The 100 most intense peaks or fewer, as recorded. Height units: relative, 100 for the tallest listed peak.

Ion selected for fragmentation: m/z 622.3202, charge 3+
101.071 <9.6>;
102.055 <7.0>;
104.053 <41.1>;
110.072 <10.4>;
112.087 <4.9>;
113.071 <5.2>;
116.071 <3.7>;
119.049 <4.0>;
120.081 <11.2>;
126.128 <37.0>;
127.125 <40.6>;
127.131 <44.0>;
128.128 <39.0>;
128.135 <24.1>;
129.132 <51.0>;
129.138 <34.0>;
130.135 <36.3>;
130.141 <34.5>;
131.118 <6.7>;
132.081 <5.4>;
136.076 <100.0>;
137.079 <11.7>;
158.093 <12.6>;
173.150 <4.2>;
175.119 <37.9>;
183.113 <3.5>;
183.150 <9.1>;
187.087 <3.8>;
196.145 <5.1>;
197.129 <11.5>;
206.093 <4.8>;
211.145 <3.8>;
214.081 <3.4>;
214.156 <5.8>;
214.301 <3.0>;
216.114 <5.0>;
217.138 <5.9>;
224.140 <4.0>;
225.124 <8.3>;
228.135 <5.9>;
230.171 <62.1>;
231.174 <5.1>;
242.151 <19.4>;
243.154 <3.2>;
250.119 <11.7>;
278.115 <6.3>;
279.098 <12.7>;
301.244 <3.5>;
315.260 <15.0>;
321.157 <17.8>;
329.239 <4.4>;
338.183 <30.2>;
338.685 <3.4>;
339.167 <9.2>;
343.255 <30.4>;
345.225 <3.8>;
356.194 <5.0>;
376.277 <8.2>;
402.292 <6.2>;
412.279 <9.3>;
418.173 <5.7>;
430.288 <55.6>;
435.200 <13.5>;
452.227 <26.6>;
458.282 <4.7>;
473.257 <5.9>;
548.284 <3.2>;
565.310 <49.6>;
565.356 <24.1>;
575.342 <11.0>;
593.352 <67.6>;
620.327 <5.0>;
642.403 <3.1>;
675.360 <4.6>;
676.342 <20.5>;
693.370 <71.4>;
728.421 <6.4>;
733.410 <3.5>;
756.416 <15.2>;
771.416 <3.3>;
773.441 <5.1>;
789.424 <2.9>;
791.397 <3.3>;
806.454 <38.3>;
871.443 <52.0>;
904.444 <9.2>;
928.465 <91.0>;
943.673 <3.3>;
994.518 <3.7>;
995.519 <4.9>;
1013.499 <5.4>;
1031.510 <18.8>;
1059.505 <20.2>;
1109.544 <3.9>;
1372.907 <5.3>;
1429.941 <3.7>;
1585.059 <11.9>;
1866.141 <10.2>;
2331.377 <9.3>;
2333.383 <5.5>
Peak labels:
y1 +R: 175.119
y2 +Y: 338.183
y3 +N: 452.227
y4 +L: 565.310
y5 +Q: 693.370
y6 +I: 806.454
y8 +GM: 994.518
y9 +D: 1109.544
b1 +[TMT6plex]-L: 343.255
b2 +S: 430.288
b3 +Y: 593.352
b4 +Y: 756.416
b5 +D: 871.443
b6 +G: 928.465
b7 +M: 1059.505
y1-NH3: 158.093
y2-NH3: 321.157
y3-NH3: 435.200
y4-NH3: 548.284
y5-NH3: 676.342
y6-NH3: 789.424
b2-H2O: 412.279
b3-H2O: 575.342
a1: 315.260
a2: 402.292
a3: 565.356
a4: 728.421
a7: 1031.510
IQ-CO internal: 214.156
LN internal: 228.135
IQ internal: 242.151
NY-CO internal: 250.119
NY internal: 278.115
YD internal: 279.098
QLN internal: 356.194
Q immonium: 101.071
M immonium: 104.053
R-NH3 immonium: 112.087
Y immonium: 136.076
intact tag: 230.171
tag reporter: 126.128
tag reporter: 127.125
tag reporter: 127.131
tag reporter: 128.128
tag reporter: 128.135
tag reporter: 129.132
tag reporter: 129.138
tag reporter: 130.135
tag reporter: 130.141
Y immonium M+1: 137.079
intact tag M+1: 231.174
IQ internal M+1: 243.154
Peptide candidates:
1. [TMT6plex]-LSYYDGMIQLNYR	high
Modified residues: a TMT 6/10/11-plex tag on the N-terminus
Elemental formula: C82[13C]4H130N19[15N]O24S
Theoretical neutral mass: 1863.9392 Da
Precursor mass error: -0.2 ppm
Backbone bonds with an ion: 12 of 12
Protein match: Cation-independent mannose-6-phosphate receptor (IGF2R, P11717)
Protein positions: 698-710

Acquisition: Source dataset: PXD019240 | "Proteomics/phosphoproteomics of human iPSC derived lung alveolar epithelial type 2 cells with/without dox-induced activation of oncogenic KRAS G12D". Sample source (organism): Homo sapiens. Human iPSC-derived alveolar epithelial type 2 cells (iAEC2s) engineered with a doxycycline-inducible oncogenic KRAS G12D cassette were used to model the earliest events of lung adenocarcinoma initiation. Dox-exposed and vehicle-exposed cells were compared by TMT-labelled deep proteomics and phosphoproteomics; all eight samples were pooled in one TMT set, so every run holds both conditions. Sample conditions: strain: iPSC line with NKX2-1 GFP and SFTPC tdTomato reporters; material: iPSC-derived alveolar epithelial type 2 cells; genotype: doxycycline-inducible KRAS G12D in AAVS1; extract: whole proteome; tmt mix: doxycycline vs vehicle. Protease: trypsin. Spectra from Q Exactive HF-X. Charge deconvolution was applied to those fragments whose charge was readable.